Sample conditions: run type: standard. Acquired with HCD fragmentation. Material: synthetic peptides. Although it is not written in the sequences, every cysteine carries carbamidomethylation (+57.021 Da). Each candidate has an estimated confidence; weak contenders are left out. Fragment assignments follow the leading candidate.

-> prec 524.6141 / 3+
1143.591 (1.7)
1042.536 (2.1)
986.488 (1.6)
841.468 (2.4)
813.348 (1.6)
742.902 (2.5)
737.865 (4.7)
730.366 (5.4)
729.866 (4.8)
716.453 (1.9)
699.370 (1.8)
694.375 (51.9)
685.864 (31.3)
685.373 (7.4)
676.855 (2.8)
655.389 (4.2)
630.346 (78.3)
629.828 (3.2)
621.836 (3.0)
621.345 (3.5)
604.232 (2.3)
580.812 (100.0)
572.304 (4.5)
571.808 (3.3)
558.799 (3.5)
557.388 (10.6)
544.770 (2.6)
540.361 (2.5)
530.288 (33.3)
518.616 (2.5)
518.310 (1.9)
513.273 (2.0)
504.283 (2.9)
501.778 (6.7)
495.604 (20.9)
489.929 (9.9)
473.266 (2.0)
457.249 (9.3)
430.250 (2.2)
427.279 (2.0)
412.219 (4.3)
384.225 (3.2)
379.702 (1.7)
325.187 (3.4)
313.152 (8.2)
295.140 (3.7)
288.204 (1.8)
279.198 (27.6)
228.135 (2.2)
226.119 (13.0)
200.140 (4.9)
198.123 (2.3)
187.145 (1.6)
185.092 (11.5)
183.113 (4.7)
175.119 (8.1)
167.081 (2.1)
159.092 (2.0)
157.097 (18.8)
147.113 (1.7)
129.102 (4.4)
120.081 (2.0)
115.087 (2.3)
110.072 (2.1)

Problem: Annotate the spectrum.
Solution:
- y1 +R, 175.12
- y2 +I, 288.20
- y4 +LR, 557.39
- y4²⁺, 279.20
- y7²⁺ +SWD, 473.27
- y8²⁺ +G, 501.78
- y9²⁺ +G, 530.29
- y10²⁺ +T, 580.81
- y11²⁺ +V, 630.35
- y12²⁺ +Q, 694.38
- y13²⁺ +P, 742.90
- y13³⁺, 495.60
- b2 +SP, 185.09
- b3 +Q, 313.15
- b4 +V, 412.22
- y3-NH3, 427.28
- y4-NH3, 540.36
- y5-NH3, 655.39
- y6-NH3, 841.47
- y9-NH3, 1042.54
- y10-NH3, 1143.59
- y10-H2O²⁺, 571.81
- y10-NH3²⁺, 572.30
- y11-H2O²⁺, 621.35
- y11-NH3²⁺, 621.84
- y12-H2O²⁺, 685.37
- y12-NH3²⁺, 685.86
- b2-H2O, 167.08
- b3-H2O, 295.14
- a2, 157.10
- a4, 384.23
- prec-H2O³⁺, 518.62
- PQ-CO internal, 198.12
- QV-CO internal, 200.14
- PQ internal, 226.12
- QV internal, 228.14
- PQV internal, 325.19
- W immonium, 159.09

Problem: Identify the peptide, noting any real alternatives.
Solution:
1) SPQVTGGSWDLRIR: 0.99